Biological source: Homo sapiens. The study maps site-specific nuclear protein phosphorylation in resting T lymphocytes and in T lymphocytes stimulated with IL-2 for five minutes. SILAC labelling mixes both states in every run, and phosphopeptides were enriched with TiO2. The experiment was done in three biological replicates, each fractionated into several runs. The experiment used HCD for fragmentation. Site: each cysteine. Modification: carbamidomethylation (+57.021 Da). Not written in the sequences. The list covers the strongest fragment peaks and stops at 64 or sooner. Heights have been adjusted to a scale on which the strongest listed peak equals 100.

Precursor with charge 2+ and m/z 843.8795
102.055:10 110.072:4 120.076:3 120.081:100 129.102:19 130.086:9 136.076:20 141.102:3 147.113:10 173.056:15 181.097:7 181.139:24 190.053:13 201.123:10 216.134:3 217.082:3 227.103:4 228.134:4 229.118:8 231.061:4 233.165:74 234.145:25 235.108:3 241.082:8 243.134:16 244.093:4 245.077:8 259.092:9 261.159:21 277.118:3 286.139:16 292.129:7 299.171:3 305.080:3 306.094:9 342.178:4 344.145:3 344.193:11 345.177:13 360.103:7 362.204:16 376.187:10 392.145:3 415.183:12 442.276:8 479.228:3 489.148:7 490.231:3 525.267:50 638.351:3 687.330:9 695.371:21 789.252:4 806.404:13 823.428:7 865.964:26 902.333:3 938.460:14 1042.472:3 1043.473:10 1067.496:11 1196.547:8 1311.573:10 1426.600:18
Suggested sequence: FLDDEEDQGIYQSK, confident, 99%
Mods: none
Formula: C73H107N17O29
Monoisotopic mass: 1685.7421 Da
Mass error: +1.4 ppm
Source protein: DNA replication licensing factor MCM3 (MCM3, P25205)
Taxon: Homo sapiens
Order not shown by the fragments: F1-L2
Annotated peaks: 120.08 -> imm F | 233.17 -> a(2) | 525.27 -> y(4) | 234.15 -> y(2) | 261.16 -> b(2) | 695.37 -> y(6) | 136.08 -> imm Y | 129.10 -> y(1)-H2O | 1426.60 -> y(12) | 362.20 -> y(3) | 938.46 -> y(8) | 345.18 -> y(3)-NH3 | 806.40 -> y(7)-NH3 | 1067.50 -> y(9) | 344.19 -> y(3)-H2O | 147.11 -> y(1) | 376.19 -> b(3) | 102.06 -> imm E | 1311.57 -> y(11) | 201.12 -> internal LD-CO | 259.09 -> internal EE | 130.09 -> y(1)-NH3 | 245.08 -> internal DE | 1196.55 -> y(10) | 241.08 -> internal EE-H2O | 229.12 -> internal LD | 292.13 -> internal YQ | 489.15 -> internal DDEE | 360.10 -> internal DDE | 823.43 -> y(7) | 231.06 -> internal DD | 244.09 -> internal DQ | 344.15 -> internal LDD | 216.13 -> y(2)-H2O | 638.35 -> y(5) | 217.08 -> internal DE-CO | 299.17 -> internal QGI